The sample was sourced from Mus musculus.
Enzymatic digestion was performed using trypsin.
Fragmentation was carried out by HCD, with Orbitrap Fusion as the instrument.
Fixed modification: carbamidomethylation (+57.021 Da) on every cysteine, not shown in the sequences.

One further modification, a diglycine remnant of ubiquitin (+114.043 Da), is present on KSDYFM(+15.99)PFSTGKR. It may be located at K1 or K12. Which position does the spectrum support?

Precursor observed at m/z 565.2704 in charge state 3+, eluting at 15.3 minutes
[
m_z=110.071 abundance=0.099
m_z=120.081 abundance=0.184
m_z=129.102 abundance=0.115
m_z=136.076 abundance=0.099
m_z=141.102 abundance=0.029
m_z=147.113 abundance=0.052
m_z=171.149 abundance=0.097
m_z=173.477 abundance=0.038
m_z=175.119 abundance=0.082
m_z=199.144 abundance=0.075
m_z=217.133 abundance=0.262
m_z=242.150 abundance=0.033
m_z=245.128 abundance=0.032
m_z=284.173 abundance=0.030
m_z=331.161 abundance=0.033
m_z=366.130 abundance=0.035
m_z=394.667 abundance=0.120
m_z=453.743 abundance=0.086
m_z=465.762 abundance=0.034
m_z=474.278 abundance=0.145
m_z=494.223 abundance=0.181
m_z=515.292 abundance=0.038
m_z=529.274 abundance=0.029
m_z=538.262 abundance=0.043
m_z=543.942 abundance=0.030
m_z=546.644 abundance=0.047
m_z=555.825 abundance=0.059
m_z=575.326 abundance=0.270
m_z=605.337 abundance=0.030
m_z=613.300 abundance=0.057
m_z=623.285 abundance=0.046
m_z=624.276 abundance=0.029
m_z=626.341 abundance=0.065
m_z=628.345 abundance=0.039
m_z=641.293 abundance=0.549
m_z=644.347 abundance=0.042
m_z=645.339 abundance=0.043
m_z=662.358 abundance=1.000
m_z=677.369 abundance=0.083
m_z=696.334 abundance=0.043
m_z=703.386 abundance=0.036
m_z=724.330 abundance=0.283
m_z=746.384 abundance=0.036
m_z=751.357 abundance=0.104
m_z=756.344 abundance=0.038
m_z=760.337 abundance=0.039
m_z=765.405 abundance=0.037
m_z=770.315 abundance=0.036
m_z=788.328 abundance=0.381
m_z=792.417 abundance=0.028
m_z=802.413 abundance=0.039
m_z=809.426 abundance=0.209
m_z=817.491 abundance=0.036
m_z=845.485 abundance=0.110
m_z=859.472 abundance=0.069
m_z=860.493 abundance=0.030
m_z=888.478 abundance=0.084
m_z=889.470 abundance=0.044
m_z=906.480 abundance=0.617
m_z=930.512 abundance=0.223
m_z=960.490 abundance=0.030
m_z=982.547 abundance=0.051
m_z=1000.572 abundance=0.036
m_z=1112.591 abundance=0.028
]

The modification resides on K12; written in full, KSDYFM(+15.99)PFSTGK(+114.04)R. Checked against b5 at 641.293, y5 at 662.358 and y7 at 906.480: K12 fits, no fit for K1.

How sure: very strong, 99%
Peak annotations:
y5 662.36
y7 906.48
b5 641.29
b6 788.33
b6-CH4SO 724.33
y4 575.33
int PF-CO 217.13
y6 809.43
imm. F 120.08
b4 494.22
y3 474.28
b6^2+ 394.67
imm. Y 136.08
y7^2+ 453.74
y1 175.12
a5 613.30
b5-H2O 623.29
y5-H2O 644.35
a6 760.34
b6-H2O 770.32
int SDY 366.13
b3 331.16
int PF 245.13
precursor-CH4SO^3+ 543.94